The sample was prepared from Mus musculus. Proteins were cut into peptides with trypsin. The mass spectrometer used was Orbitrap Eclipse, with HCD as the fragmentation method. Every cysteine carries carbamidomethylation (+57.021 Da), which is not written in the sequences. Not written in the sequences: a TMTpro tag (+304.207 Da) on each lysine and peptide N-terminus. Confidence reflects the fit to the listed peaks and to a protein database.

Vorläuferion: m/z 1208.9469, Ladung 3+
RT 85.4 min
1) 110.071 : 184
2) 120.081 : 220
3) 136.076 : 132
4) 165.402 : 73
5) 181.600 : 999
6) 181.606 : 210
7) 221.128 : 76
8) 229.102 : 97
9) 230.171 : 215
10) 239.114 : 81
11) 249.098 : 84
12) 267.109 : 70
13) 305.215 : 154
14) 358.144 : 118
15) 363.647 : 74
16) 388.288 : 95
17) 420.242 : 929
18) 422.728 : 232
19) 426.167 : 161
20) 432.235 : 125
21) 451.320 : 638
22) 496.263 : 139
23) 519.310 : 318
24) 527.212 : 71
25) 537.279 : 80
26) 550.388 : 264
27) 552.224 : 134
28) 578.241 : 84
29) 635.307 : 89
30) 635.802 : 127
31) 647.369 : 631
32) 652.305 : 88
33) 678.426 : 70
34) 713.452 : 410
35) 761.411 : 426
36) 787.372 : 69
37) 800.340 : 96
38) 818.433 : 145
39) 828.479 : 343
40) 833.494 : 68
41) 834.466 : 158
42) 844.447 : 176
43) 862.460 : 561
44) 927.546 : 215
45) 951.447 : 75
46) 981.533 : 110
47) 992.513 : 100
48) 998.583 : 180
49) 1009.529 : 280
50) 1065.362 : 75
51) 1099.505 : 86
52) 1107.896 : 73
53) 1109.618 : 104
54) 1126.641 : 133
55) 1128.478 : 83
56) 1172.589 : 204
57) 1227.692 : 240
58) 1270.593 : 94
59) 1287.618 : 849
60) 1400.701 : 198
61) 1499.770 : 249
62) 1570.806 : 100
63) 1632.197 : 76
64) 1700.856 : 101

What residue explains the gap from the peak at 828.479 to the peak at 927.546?
The residue mass of valine (V) is 99.068, which matches the gap of 99.067.

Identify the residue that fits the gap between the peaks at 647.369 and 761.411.
For a gap of 114.042, the match is asparagine (N), with residue mass 114.043.

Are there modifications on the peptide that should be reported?
None.

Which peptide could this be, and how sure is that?
DVQNTFYDIVAEFGPMEHTQAVDYVK
Confidence: 99%

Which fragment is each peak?
b1 (420.242), b8 (1287.618), y1 (451.320), b3 (647.369), b5 (862.460), b4 (761.411), y3 (713.452), y4 (828.479), b2 (519.310), b6 (1009.529), y2 (550.388), b10 (1499.770), y8 (1227.692), imm. F (120.081), y5 (927.546), b7 (1172.589), b9 (1400.701), imm. H (110.071), y6 (998.583), b5-H2O (844.447), FYD internal (426.167), a5 (834.466), cleaved tag (305.215), y7 (1126.641), imm. Y (136.076), PME internal (358.144), a6 (981.533), y7-NH3 (1109.618), b11 (1570.806), PM internal (229.102), b8-NH3 (1270.593), EH-H2O internal (249.098), HT internal (239.114), TFYD internal (527.212), EH internal (267.109)

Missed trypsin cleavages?
No site was missed.

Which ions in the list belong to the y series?
y1, y2, y3, y4, y5, y6, y7 and y8.

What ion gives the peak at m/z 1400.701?
m/z 1400.701, ion b9, the first 9 residues (DVQNTFYDI), charge 1+.

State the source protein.
NADPH--cytochrome P450 reductase (Por, P37040), residues 639 to 664.